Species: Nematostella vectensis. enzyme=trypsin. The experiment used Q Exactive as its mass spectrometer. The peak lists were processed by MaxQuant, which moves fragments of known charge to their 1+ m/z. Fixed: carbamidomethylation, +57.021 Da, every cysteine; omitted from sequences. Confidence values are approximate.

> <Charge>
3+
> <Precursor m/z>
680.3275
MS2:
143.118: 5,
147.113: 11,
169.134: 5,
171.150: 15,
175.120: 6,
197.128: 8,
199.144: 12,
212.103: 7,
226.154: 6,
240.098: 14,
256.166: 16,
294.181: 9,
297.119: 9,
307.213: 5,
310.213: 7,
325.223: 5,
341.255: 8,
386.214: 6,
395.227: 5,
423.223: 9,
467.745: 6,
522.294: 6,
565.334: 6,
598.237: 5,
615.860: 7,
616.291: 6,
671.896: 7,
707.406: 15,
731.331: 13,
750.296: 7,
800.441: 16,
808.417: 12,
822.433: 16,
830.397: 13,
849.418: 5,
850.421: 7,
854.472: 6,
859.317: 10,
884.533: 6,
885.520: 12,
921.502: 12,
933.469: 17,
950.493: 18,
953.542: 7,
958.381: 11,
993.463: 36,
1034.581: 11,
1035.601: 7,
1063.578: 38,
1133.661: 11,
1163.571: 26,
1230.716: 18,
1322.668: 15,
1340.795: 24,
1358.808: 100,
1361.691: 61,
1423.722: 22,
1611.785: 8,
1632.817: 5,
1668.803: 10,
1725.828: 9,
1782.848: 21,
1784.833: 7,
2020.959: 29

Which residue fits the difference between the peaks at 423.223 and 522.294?
A gap of 99.071 fits valine (V), residue mass 99.068.

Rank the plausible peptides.
- QQGGGGMTCVIQDGKVFEK - 99%

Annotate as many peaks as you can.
{"1063.578": "y9", "1423.722": "y12", "1782.848": "y17", "950.493": "y8", "933.469": "y8-NH3", "822.433": "y7", "707.406": "y6", "1322.668": "y11", "240.098": "b2-NH3", "147.113": "y1", "958.381": "b10-H2O", "859.317": "b9-H2O", "1668.803": "y15", "1725.828": "y16", "423.223": "y3", "297.119": "b3-NH3", "1611.785": "y14", "522.294": "y4", "598.237": "b7-H2O"}

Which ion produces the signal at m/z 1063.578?
m/z 1063.578 is y9: the last 9 residues (IQDGKVFEK), charge 1+.

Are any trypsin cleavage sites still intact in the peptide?
The missed-cleavage count is 1, with no cut after K15.

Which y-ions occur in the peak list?
y1, y3, y4, y6, y7, y8, y9, y11, y12, y14, y15, y16 and y17.